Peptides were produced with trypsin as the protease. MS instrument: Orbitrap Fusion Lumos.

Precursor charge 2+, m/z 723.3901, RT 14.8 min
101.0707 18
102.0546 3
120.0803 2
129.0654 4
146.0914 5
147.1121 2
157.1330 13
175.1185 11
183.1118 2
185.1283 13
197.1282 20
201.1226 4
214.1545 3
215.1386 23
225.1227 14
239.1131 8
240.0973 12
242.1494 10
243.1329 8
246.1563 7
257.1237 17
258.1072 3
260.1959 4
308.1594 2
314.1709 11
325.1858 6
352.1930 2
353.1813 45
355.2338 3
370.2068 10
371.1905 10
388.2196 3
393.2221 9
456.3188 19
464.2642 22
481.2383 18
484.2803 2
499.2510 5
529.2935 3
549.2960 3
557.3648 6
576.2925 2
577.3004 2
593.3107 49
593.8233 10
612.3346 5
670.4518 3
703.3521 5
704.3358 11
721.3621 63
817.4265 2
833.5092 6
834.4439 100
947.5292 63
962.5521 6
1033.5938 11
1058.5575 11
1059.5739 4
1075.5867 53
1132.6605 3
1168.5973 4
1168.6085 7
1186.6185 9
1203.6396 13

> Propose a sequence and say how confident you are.
ELQQLLQEAFAR
Conf.: 99%
Not ruled out: none

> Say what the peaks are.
{"834.4439": "y7", "721.3621": "y6", "947.5292": "y8", "1075.5867": "y9", "593.3107": "y5", "353.1813": "b3-18", "215.1386": "a2", "464.2642": "y4", "101.0707": "imm Q", "481.2383": "b4-18", "257.1237": "QQ internal", "225.1227": "b2-18", "1203.6396": "y10", "240.0973": "QE-18 internal", "175.1185": "y1", "704.3358": "y6-17", "1058.5575": "y9-17", "242.1494": "LQ internal", "371.1905": "b3", "370.2068": "LQQ internal", "393.2221": "y3", "1186.6185": "y10-17", "243.1329": "b2", "246.1563": "y2", "703.3521": "y6-18", "499.2510": "b4", "612.3346": "b5", "529.2935": "y9-18(2+)", "214.1545": "LQ-28 internal", "258.1072": "QE internal", "102.0546": "a1", "355.2338": "QLL internal", "817.4265": "y7-17", "120.0803": "imm F"}

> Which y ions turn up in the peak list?
y1, y2, y3, y4, y5, y6, y7, y8, y9 and y10.

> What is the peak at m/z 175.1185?
The m/z 175.1185 peak is y1, meaning the last residue (R), charge 1+.

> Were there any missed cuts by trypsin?
No missed cleavages.

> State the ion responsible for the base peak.
That's y7 at m/z 834.4439, in other words the last 7 residues (LQEAFAR), charge 1+.